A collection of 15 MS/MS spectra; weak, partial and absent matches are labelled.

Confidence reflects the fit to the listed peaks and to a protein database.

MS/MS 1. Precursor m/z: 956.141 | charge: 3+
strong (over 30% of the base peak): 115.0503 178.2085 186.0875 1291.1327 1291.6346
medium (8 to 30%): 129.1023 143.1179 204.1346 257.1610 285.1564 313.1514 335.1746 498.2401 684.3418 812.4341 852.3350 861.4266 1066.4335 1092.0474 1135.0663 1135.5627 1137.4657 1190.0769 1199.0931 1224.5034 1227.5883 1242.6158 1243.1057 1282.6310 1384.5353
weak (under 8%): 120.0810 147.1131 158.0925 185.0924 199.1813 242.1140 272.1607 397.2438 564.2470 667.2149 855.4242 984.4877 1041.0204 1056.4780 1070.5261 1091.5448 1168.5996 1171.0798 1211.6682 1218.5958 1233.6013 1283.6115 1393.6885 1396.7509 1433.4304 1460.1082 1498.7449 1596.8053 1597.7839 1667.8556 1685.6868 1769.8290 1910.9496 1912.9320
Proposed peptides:
#1 [Acetyl]-AAVPSGASTGINEAVELRDGDKSVYMGK with an M+2 precursor: strong, 90%
#2 [Acetyl]-AAVPSGASTGIN[Deamidated]EAVELRDGDKSVYMGK with an M+1 precursor: very weak, 5%
Deamidation and a 13C precursor both add about 1 Da.
Elemental formula: C121H198N34O44S
Fragment annotation under the best match:
y1-H2O	129.1023
y1	147.1131
b2	185.0924
y2	204.1346
internal PSG	242.1140
internal TGI	272.1607
internal GIN	285.1564
internal PSGA	313.1514
y3	335.1746
y4	498.2401
y6	684.3418
y7	812.4341
y9	984.4877
y19++	1041.0204
y20++	1091.5448
y20++ iso1	1092.0474
y21++	1135.0663
y21++ iso1	1135.5627
y23-H2O++	1190.0769
y23++	1199.0931
y24-H2O++	1233.6013
y24++	1242.6158
y24++ iso1	1243.1057
y25-NH3++	1282.6310
y25++	1291.1327
y25++ iso1	1291.6346
y14	1596.8053
y14 iso1	1597.7839
y15	1667.8556
y17	1910.9496

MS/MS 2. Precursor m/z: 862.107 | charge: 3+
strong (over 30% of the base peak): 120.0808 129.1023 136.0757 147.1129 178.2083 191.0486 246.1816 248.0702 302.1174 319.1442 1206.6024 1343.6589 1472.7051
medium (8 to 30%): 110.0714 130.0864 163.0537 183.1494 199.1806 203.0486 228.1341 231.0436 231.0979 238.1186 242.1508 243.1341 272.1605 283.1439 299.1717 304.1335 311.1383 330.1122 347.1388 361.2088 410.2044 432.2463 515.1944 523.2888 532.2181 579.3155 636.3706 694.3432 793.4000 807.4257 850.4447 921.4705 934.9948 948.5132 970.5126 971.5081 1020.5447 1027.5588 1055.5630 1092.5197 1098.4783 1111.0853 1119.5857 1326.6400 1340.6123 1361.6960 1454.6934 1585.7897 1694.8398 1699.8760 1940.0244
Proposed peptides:
#1 [Acetyl]-M[Oxidation]GVQGIAGLIIEHGEVNIDFADVK with an M+1 precursor: moderate, 80%
#2 [Acetyl]-M[Oxidation]GVQ[Deamidated]GIAGLIIEHGEVNIDFADVK: very weak, 20%
Deamidation and a 13C precursor both add about 1 Da.
Fragment annotation under the best match:
Imm-H	110.0714
Imm-F	120.0808
y1-H2O	129.1023
y1-NH3	130.0864
y1	147.1129
internal GIA	242.1508
y2	246.1816
internal QGI	299.1717
y3	361.2088
b4-CH4SO	410.2044
y4	432.2463
y5	579.3155
y6	694.3432
y14++	793.4000
y7	807.4257
y8	921.4705
y17++	934.9948
y18++	970.5126
y9	1020.5447
y20++	1055.5630
y21-NH3++	1111.0853
y21++	1119.5857
y11	1206.6024
y12-NH3	1326.6400
y12	1343.6589
y13-H2O	1454.6934
y13	1472.7051
y14	1585.7897
y18	1940.0244

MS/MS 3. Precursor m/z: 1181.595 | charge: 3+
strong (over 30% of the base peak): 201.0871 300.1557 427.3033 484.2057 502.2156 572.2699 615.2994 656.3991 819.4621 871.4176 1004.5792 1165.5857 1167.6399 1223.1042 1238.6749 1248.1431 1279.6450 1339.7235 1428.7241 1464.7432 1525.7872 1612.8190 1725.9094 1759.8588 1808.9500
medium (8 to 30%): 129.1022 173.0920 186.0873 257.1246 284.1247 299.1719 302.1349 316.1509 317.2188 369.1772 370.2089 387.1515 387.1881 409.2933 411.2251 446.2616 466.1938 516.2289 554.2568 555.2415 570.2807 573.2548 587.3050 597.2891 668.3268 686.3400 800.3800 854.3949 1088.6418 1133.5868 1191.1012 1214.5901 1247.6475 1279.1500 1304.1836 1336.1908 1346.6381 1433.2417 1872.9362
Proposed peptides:
#1 AEVSDIANAILN[Deamidated]GTDAIM[Oxidation]LSGETAYGKYPIEAVK with an M+1 precursor: very strong, 99%
Elemental formula: C155H249N37O55S
Fragment annotation:
y1-H2O	129.1022
a2	173.0920
internal AN	186.0873
b2	201.0871
internal ANA	257.1246
internal VSD-H2O	284.1247
internal IAN	299.1719
b3	300.1557
internal VSD	302.1349
internal EVS	316.1509
y3	317.2188
b4-H2O	369.1772
internal IANA	370.2089
b4	387.1881
internal PIEA	411.2251
y4	446.2616
b5-H2O	484.2057
b5	502.2156
a6	587.3050
b6-H2O	597.2891
b6	615.2994
y6	656.3991
b7-H2O	668.3268
b7	686.3400
b8	800.3800
y7	819.4621
b9-NH3	854.3949
b9	871.4176
y9	1004.5792
y22-CH4SO++	1133.5868
y22++	1165.5857
y10	1167.6399
y23-CH4SO++	1191.1012
y23-NH3++	1214.5901
y23++	1223.1042
y11	1238.6749
y24-CH4SO++	1247.6475
y24-CH4SO++ iso1	1248.1431
y24++	1279.6450
y25-CH4SO++	1304.1836
y25++	1336.1908
y12	1339.7235
y27++	1428.7241
y14	1525.7872
y15	1612.8190
y16	1725.9094
y17-CH4SO	1808.9500
y17	1872.9362

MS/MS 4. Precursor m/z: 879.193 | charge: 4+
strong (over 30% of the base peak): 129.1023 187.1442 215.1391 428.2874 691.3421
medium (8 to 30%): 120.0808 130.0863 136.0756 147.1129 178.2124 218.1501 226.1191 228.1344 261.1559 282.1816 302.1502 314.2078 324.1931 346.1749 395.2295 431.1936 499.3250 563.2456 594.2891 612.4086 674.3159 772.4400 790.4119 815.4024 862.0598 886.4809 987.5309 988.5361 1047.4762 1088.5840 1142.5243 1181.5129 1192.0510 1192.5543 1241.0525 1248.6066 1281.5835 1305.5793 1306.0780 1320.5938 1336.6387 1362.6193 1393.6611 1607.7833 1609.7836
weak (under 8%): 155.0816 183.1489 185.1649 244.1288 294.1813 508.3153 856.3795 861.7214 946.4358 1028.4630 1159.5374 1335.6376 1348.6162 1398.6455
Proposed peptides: no reliable match

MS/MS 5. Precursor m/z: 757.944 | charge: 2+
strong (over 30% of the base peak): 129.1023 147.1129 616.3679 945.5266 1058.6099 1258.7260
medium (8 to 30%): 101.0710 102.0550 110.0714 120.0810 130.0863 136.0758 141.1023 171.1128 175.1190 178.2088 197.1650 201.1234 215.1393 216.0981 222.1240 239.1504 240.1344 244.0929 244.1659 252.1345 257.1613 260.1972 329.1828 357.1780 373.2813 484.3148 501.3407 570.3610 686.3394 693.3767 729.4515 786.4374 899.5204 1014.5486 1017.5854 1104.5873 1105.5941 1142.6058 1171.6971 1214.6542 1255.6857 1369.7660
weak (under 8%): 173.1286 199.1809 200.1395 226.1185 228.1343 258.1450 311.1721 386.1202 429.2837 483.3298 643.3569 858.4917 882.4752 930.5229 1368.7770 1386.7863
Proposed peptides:
#1 KQSILSELN[Deamidated]QLLK: very strong, 99%
Elemental formula: C67H119N17O22
Fragment annotation:
Imm-Q	101.0710
Imm-E	102.0550
y1-H2O	129.1023
y1-NH3	130.0863
y1	147.1129
internal SI-CO	173.1286
internal SI	201.1234
internal QS	216.0981
b2-H2O	239.1504
b2-NH3	240.1344
internal N[Deamidated]Q	244.0929
b2	257.1613
y2	260.1972
internal QSI-H2O	311.1721
internal QSI	329.1828
internal LN[Deamidated]Q	357.1780
y3	373.2813
y4-H2O	483.3298
y4-NH3	484.3148
y4	501.3407
b5	570.3610
y5	616.3679
y6	729.4515
b7	786.4374
y7	858.4917
b8	899.5204
y8	945.5266
b9	1014.5486
y9	1058.6099
b10	1142.6058
y10	1171.6971
b11	1255.6857
y11	1258.7260
b12	1368.7770
y12-NH3	1369.7660
y12	1386.7863

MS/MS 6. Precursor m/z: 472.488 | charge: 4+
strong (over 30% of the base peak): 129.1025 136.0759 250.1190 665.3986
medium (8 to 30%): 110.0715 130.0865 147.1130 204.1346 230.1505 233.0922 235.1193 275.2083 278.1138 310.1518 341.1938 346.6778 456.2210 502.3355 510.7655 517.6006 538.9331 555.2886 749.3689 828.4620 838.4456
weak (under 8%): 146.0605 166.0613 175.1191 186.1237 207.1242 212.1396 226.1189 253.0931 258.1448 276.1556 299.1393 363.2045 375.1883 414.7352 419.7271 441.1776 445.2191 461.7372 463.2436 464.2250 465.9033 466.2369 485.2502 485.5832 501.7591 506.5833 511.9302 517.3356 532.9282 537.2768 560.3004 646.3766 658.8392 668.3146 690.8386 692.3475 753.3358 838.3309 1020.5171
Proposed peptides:
#1 [Acetyl]-TKPHM[Oxidation]NVGTIGHVDHGK with an M+1 precursor: strong, 90%
#2 [Acetyl]-TKPHM[Oxidation]N[Deamidated]VGTIGHVDHGK: very weak, 5%
Deamidation and a 13C precursor both add about 1 Da.
Elemental formula: C80H128N26O25S
Fragment annotation under the best match:
Imm-H	110.0715
y1-H2O	129.1025
y1-NH3	130.0865
y1	147.1130
y2-H2O	186.1237
y2	204.1346
internal VGT	258.1448
y3	341.1938
y6++	346.6778
y7++	375.1883
y4	456.2210
y10-H2O++	501.7591
y14+++	506.5833
y10++	510.7655
y5-H2O	537.2768
y15+++	538.9331
y5	555.2886
y11++	560.3004
y13-CH4SO++	658.8392
y13++	690.8386
y6	692.3475
y7	749.3689
y10	1020.5171

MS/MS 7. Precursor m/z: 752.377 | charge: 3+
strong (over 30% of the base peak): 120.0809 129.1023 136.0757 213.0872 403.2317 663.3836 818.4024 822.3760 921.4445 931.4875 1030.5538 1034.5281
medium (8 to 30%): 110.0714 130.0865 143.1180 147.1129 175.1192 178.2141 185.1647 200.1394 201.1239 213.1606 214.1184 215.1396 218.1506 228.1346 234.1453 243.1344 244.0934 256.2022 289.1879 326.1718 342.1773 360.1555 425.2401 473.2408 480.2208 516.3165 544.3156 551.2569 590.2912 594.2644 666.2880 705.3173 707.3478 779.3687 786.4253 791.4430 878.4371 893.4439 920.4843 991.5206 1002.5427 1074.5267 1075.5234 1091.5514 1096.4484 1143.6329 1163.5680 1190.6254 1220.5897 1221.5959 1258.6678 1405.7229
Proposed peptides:
#1 [Acetyl]-LGEHN[Deamidated]IDVLEGNEQFINAAK with an M+1 precursor: strong, 90%
Elemental formula: C98H152N26O35
Fragment annotation:
Imm-H	110.0714
Imm-F	120.0809
y1-H2O	129.1023
y1-NH3	130.0865
y1	147.1129
y2-H2O	200.1394
y2-NH3	201.1239
y2	218.1506
y3	289.1879
y4	403.2317
y5	516.3165
b5	594.2644
y6	663.3836
b6	707.3478
y7	791.4430
b7	822.3760
a8	893.4439
y8	920.4843
b8	921.4445
b9	1034.5281
y10-NH3	1074.5267
y10-NH3 iso1	1075.5234
y10	1091.5514
b10	1163.5680
b11	1220.5897
b11 iso1	1221.5959

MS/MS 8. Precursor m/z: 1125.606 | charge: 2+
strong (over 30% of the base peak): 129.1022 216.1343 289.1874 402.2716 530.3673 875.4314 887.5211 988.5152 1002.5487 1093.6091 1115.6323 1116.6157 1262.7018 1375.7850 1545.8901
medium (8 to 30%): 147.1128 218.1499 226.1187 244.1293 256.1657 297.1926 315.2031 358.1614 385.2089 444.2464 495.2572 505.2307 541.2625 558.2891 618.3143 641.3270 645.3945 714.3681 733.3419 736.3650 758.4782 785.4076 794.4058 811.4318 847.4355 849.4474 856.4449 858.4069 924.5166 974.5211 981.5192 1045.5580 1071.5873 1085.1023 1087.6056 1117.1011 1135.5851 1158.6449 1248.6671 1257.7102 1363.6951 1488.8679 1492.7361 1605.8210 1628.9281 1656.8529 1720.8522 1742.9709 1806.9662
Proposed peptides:
#1 SKVENM[Oxidation]GIIFIDEIDKIAAK: very strong, 99%
Elemental formula: C100H168N24O32S
Fragment annotation:
y1-H2O	129.1022
y1	147.1128
b2	216.1343
y2	218.1499
internal DK	244.1293
internal IAA	256.1657
y3	289.1874
b3-H2O	297.1926
b3	315.2031
internal IDE	358.1614
y4	402.2716
b4	444.2464
internal FIDE	505.2307
y5	530.3673
b5-NH3	541.2625
b5	558.2891
b6-CH4SO	641.3270
y6	645.3945
y7	758.4782
b14-H2O++	794.4058
b8-CH4SO	811.4318
a8	847.4355
b8-NH3	858.4069
b8	875.4314
y8	887.5211
b9-CH4SO	924.5166
b17++	981.5192
b9	988.5152
y9	1002.5487
b10-CH4SO	1071.5873
p-CH4SO++	1093.6091
y10	1115.6323
p-NH3++	1117.1011
b10	1135.5851
b11	1248.6671
y11	1262.7018
b12	1363.6951
y12	1375.7850
y13	1488.8679
b13	1492.7361
y14	1545.8901
b14	1605.8210
y15-CH4SO	1628.9281
b15-CH4SO	1656.8529
b15	1720.8522
y16-CH4SO	1742.9709
y16	1806.9662

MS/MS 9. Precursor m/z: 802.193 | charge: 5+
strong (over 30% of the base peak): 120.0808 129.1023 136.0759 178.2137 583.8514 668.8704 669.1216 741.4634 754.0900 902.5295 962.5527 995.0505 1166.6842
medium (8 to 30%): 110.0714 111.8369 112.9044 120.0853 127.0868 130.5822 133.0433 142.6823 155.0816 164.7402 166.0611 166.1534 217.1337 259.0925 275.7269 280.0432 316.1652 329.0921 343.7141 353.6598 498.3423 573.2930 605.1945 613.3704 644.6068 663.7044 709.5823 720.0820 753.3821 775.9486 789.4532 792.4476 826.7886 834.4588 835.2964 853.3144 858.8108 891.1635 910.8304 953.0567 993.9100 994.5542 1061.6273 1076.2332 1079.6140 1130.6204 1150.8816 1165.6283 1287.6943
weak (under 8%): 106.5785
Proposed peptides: unidentified

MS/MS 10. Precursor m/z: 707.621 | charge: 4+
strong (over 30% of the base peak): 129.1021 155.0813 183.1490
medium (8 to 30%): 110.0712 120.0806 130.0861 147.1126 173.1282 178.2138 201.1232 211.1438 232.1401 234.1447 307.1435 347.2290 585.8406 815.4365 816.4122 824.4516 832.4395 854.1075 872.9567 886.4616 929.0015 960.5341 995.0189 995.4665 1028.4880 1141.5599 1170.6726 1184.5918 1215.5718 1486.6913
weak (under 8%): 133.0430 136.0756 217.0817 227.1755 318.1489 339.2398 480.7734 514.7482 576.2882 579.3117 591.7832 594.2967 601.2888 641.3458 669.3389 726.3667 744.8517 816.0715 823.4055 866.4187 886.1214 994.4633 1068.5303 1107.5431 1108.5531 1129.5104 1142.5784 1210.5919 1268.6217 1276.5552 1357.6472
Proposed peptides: none found

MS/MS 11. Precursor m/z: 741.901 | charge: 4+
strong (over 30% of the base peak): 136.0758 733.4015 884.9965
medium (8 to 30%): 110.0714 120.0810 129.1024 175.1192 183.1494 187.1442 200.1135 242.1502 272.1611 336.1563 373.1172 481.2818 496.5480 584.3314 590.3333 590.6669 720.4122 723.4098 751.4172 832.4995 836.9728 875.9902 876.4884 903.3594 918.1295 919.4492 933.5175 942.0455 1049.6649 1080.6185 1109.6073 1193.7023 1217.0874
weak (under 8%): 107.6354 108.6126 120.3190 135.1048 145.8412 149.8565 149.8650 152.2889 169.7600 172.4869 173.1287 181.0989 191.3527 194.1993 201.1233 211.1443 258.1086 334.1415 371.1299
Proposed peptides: no confident match

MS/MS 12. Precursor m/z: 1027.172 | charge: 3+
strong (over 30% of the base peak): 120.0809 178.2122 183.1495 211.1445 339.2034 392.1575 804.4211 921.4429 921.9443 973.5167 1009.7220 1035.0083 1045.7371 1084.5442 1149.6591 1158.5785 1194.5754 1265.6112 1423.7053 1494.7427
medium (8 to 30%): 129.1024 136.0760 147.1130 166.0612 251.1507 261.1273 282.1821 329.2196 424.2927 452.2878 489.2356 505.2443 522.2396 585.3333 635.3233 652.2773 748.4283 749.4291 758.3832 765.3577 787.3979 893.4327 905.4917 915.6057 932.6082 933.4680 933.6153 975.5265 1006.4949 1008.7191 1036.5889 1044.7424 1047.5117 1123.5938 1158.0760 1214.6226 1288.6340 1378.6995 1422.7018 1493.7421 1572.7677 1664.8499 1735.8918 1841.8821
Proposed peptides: no peptide assigned

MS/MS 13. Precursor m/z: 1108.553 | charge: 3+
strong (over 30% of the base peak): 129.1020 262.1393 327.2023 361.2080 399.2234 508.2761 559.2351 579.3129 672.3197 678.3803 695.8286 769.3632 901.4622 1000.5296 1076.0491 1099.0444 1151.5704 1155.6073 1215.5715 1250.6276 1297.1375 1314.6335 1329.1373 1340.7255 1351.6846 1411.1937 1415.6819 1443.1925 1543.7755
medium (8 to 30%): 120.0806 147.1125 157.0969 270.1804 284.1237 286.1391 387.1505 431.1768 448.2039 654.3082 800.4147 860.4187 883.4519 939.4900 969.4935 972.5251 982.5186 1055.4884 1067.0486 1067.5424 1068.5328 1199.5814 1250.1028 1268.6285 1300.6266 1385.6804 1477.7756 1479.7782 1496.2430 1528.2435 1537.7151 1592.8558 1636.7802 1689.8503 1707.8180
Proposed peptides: none found

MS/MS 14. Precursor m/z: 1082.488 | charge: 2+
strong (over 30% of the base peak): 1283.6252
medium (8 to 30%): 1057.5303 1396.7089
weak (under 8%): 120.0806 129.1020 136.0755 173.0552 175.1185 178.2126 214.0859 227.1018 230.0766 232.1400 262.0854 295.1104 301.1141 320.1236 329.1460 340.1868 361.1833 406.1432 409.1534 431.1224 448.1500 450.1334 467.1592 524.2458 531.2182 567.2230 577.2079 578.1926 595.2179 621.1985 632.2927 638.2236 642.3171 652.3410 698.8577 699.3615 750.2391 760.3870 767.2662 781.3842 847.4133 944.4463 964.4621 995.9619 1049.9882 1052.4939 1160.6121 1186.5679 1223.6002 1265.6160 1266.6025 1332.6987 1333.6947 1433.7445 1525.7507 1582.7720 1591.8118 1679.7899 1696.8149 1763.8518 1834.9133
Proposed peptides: unassigned

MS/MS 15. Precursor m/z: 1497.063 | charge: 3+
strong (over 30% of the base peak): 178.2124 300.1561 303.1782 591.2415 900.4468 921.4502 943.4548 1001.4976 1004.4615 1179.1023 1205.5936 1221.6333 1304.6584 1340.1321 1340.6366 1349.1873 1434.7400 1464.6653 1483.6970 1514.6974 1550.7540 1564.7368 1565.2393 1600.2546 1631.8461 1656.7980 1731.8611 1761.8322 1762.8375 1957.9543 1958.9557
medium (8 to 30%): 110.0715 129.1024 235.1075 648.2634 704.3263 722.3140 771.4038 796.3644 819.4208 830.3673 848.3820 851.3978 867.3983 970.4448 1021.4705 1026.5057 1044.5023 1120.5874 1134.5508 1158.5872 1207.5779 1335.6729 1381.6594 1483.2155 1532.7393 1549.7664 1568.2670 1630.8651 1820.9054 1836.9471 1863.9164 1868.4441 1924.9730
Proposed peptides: none found

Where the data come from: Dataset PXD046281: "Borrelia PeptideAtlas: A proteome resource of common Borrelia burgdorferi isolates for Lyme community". The biological material was derived from Borreliella burgdorferi. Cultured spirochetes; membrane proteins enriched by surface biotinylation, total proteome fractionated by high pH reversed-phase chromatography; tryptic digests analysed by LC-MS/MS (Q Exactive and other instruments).